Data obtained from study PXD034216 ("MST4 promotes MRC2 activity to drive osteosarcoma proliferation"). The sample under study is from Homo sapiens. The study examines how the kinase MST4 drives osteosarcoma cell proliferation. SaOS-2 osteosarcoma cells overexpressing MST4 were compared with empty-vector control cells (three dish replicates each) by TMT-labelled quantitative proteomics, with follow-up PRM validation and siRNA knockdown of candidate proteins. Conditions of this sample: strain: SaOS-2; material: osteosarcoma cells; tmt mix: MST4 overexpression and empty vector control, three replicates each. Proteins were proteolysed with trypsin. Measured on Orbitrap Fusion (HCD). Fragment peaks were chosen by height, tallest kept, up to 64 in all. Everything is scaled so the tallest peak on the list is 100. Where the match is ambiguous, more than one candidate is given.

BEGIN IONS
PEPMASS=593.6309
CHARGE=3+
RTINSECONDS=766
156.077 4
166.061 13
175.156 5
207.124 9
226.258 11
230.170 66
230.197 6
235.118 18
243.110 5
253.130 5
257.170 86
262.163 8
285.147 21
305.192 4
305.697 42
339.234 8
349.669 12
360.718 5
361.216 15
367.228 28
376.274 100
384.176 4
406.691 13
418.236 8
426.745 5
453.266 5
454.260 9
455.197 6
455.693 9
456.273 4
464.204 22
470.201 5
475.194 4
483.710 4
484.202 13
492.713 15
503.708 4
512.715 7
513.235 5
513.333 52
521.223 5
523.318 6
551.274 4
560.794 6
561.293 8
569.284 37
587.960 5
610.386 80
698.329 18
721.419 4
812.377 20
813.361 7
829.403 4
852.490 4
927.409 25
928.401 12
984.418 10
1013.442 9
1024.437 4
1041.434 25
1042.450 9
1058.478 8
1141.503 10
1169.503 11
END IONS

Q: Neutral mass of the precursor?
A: 1777.871 Da [(m/z − 1.00728) × 3].

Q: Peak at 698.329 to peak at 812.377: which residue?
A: Gap 114.048: asparagine (N), residue mass 114.043.

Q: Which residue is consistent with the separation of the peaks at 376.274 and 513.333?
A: Spacing 137.059 -> histidine (H), residue mass 137.059.

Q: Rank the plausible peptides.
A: [+229.1629]-HSDENDGGQPHK[+229.1629]
P(correct): 99%

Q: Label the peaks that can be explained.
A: 207.124 internal-PH-CO, 230.170 whole tag, 235.118 internal-PH, 243.110 internal-GGQ, 257.170 y2 2+, 285.147 b3 2+, 305.697 y3 2+, 339.234 a1, 349.669 b4 2+, 361.216 y4-NH3 2+, 367.228 b1, 376.274 y1, 406.691 b5 2+, 418.236 y6-NH3 2+, 426.745 y6 2+, 454.260 b2, 455.197 b6-H2O 2+, 455.693 b6-NH3 2+, 464.204 b6 2+, 483.710 b7-H2O 2+, 484.202 b7-NH3 2+, 492.713 b7 2+, 512.715 b8-NH3 2+, 513.333 y2, 521.223 b8 2+, 551.274 b3-H2O, 569.284 b3, 587.960 prec-NH3 3+, 610.386 y3, 698.329 b4, 721.419 y4-NH3, 812.377 b5, 852.490 y6, 927.409 b6, 984.418 b7, 1013.442 a8, 1041.434 b8, 1141.503 a9, 1169.503 b9

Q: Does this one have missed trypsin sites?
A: No site was missed.

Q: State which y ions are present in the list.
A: y1, y2, y3 and y6.

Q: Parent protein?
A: Nuclear cap-binding protein subunit 1 (NCBP1, Q09161), residues 6 to 17.